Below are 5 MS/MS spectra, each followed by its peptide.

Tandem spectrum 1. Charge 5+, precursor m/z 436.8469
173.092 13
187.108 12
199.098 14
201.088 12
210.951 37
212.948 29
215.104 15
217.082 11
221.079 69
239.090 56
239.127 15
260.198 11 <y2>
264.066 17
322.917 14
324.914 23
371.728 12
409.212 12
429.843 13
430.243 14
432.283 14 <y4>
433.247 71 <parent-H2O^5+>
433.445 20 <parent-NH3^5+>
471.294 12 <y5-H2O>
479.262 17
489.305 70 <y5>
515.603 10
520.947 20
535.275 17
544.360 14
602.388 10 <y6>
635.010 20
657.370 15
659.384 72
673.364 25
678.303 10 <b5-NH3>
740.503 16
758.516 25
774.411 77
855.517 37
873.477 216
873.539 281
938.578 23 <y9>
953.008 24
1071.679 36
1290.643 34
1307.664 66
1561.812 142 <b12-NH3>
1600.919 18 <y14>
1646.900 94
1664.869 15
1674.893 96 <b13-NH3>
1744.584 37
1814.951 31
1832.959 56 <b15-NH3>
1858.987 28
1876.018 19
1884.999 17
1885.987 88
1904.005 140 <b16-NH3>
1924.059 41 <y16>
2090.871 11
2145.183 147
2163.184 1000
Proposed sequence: QKWHDKQYKKAHLGTALK
Estimated confidence: 90%
Calculated mass: 2179.2014 Da; Precursor mass error: -1.5 ppm; Protein match: Small ribosomal subunit protein uS12 (RPS23, P62266); Organism: Homo sapiens; Measured neutral mass: 2179.198 Da; Residues whose order the peaks leave open: Q1-K2, W3-H4, D5-K9, K10-H12, T15-A16, L17-K18

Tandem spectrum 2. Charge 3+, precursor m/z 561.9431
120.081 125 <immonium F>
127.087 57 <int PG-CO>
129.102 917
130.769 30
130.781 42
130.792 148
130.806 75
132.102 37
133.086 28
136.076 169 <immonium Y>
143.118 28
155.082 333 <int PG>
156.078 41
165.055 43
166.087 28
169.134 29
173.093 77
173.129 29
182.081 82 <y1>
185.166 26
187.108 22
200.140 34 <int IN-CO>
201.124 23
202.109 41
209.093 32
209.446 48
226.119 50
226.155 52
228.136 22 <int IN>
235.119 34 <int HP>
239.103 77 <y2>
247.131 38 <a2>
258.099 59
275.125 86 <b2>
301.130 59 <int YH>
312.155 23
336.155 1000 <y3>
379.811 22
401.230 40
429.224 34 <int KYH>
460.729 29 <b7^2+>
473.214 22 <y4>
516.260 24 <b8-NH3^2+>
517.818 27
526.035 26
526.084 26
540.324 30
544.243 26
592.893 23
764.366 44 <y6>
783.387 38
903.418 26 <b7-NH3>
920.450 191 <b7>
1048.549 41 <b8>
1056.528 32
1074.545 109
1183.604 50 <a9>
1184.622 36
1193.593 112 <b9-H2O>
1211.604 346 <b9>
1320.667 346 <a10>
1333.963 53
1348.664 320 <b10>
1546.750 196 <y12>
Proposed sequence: HHRINFDKYHPGY
Estimated confidence: 98%
Calculated mass: 1682.8066 Da; Precursor mass error: +0.5 ppm; Protein match: Large ribosomal subunit protein uL15 (RPL27A, P46776); Organism: Homo sapiens; Measured neutral mass: 1682.807 Da; Residues whose order the peaks leave open: R3-D7

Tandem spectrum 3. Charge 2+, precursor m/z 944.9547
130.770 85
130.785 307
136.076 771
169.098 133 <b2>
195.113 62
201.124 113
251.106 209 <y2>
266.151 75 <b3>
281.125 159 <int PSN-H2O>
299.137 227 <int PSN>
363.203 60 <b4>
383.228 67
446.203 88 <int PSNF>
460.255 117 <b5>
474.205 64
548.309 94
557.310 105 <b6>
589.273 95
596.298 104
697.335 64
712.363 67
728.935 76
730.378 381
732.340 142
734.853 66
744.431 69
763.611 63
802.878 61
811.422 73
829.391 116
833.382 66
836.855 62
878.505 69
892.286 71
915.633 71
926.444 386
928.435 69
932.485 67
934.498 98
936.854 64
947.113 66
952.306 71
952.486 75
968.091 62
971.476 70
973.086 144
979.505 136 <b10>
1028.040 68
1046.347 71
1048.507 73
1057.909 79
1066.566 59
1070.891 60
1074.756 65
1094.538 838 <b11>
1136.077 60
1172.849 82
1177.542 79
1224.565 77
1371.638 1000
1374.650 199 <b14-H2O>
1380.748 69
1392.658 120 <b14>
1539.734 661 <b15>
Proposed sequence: APPPPPPPPMDPSNFVTM
Estimated confidence: 99%
Calculated mass: 1887.8899 Da; Precursor mass error: +2.6 ppm; Protein match: Splicing factor 1 (SF1, Q15637); Organism: Homo sapiens; Measured neutral mass: 1887.895 Da; Residues whose order the peaks leave open: A1-P2, P7-M10, P12-N14, T17-M18

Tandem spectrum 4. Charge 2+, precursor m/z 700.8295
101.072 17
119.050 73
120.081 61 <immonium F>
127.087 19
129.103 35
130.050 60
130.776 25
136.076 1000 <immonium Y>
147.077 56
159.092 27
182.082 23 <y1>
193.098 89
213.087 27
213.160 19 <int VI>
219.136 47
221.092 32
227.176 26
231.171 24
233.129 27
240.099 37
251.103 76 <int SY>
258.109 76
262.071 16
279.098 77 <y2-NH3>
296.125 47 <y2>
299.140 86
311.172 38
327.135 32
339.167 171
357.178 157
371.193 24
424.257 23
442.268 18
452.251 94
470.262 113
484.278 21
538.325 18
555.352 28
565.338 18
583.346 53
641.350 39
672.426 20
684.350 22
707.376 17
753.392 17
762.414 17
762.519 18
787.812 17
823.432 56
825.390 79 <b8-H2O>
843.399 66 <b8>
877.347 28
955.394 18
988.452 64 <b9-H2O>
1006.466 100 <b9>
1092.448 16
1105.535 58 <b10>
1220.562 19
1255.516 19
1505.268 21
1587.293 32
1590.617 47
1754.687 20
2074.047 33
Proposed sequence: HVISFDGSYVNY
Estimated confidence: 85%
Calculated mass: 1399.6408 Da; Precursor mass error: +2.6 ppm; Protein match: DNA-directed RNA polymerase II subunit RPB1 (POLR2A, P24928); Organism: Homo sapiens; Measured neutral mass: 1399.644 Da; Residues whose order the peaks leave open: H1-S8

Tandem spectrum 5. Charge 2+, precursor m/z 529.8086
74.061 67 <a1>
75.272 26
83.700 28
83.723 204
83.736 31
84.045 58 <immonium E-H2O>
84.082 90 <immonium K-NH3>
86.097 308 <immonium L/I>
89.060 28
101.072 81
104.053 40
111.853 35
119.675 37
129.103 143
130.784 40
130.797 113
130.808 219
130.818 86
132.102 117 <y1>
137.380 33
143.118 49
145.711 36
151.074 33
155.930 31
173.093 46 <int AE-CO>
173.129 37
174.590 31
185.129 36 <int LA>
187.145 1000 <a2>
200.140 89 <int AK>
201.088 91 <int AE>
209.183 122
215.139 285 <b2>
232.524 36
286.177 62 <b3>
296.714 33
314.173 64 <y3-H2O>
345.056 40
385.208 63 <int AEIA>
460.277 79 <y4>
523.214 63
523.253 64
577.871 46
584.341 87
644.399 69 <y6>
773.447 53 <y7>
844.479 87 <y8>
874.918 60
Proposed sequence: TLAEIAKAEL
Estimated confidence: 90%
Calculated mass: 1057.6019 Da; Precursor mass error: +0.7 ppm; Protein match: Paraspeckle component 1 (PSPC1, Q8WXF1); Organism: Homo sapiens; Measured neutral mass: 1057.603 Da; Residues whose order the peaks leave open: T1-L2, I5-A6, K7-E9

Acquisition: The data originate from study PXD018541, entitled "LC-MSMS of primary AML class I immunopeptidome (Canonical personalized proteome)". Species sampled: Homo sapiens. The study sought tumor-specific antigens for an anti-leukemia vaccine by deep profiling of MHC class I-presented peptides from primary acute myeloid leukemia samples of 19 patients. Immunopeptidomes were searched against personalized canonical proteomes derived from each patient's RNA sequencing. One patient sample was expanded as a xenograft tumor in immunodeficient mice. Protease treatment was omitted before the peptides were measured. The instrument was Q Exactive HF.